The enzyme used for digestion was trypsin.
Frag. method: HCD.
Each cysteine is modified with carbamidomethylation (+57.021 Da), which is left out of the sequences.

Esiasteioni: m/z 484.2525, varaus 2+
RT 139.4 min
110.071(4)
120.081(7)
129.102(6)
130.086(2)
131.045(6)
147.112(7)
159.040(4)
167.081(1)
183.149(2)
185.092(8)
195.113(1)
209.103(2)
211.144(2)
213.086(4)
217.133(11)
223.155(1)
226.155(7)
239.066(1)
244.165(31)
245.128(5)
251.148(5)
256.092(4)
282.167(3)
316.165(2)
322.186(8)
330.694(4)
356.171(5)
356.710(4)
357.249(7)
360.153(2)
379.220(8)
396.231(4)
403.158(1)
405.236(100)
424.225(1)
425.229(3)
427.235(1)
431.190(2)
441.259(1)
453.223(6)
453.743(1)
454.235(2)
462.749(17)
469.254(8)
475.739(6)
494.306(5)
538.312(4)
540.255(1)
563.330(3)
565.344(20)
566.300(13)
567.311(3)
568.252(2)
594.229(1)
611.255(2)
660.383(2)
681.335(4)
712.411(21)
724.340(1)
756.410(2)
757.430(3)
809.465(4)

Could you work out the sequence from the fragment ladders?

Neutral mass 966.490 Da (precursor m/z 484.2525, 2+).

y series, C-terminal end first, starting from the mass of water plus a proton (19.018):
y1 147.112: +128.094 = K
y2 244.165: +97.053 = P
y3 357.249: +113.084 = L/I
y4 494.306: +137.057 = H
y5 565.344: +71.038 = A
y6 712.411: +147.067 = F
y7 809.465: +97.054 = P
Last y ion to MH+: 158.03 = D with the terminal +43.01

b-ion ladder, read starting at the N-terminus, from a single proton (1.007):
b1 159.040: +158.033 = D with the terminal +43.01
b2 256.092: +97.052 = P
b3 403.158: +147.066 = F
b5 611.255: +208.097 = a mass that would fit A + H
b6 724.340: +113.085 = L/I
Gap from the last b ion to MH+ - H2O: 225.15 = a mass that would fit K + P

The matching sequence is (carb)-DPFAHLPK, which has a calculated mass of 966.492 Da. Telling L from I takes more than these masses.

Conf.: 0.99
Labelled peaks: immonium H 110.071, immonium F 120.081, y1-H2O+ 129.102, y1-NH3+ 130.086, a1+ 131.045, y1+ 147.112, b1+ 159.040, internal LP-CO 183.149, internal AH 209.103, internal LP 211.144, internal PF-CO 217.133, internal HL-CO 223.155, y2-H2O+ 226.155, y2+ 244.165, internal PF 245.128, internal HL 251.148, b2+ 256.092, internal PFA 316.165, internal AHL 322.186, internal FAH 356.171, y6++ 356.710, y3+ 357.249, b3+ 403.158, y7++ 405.236, internal PFAH 453.223, internal FAHL 469.254, precursor-NH3++ 475.739, y4+ 494.306, y5+ 565.344, b5+ 611.255, y6+ 712.411, b6+ 724.340, y7+ 809.465